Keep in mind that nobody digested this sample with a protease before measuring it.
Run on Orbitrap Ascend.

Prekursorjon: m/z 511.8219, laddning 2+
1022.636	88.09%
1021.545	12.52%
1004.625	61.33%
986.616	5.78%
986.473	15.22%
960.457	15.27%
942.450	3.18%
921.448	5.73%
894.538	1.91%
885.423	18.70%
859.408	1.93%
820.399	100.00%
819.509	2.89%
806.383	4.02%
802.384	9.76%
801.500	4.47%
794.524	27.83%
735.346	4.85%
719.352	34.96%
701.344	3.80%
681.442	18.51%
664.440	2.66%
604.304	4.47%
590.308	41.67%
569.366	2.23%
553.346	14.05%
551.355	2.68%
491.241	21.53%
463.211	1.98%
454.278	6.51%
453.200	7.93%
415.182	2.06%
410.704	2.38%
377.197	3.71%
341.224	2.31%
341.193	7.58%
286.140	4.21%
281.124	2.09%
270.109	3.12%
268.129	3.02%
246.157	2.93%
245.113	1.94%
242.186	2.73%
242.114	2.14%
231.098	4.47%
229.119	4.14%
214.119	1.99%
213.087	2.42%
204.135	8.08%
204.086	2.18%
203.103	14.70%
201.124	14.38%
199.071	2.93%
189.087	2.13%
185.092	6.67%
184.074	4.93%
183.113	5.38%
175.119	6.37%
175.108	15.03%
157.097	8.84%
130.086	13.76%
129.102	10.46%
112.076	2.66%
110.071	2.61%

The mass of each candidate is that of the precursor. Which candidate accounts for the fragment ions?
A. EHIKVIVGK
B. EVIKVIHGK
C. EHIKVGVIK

Answer: B
Matches among the b and y ions: 2 for A, 10 for B and 0 for C.

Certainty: very strong
Peak assignments: y2 at 204.135, y3 at 341.193, y4 at 454.278, y5 at 553.346, y6 at 681.442, y6++ at 341.224, y7 at 794.524, b2 at 229.119, b5 at 569.366, b7 at 819.509, y1-H2O at 129.102, y1-NH3 at 130.086, b5-H2O at 551.355, b6-H2O at 664.440, b7-H2O at 801.500, a2 at 201.124, prec at 1022.636, immonium H at 110.071
Another precursor seems to contribute: TTTEVNMAR (2+, m/z 511.75): y1 at 175.119, b2 at 203.103, y2 at 246.157, y3 at 377.197, y4 at 491.241, y5 at 590.308, y6 at 719.352, y7 at 820.399, y8 at 921.448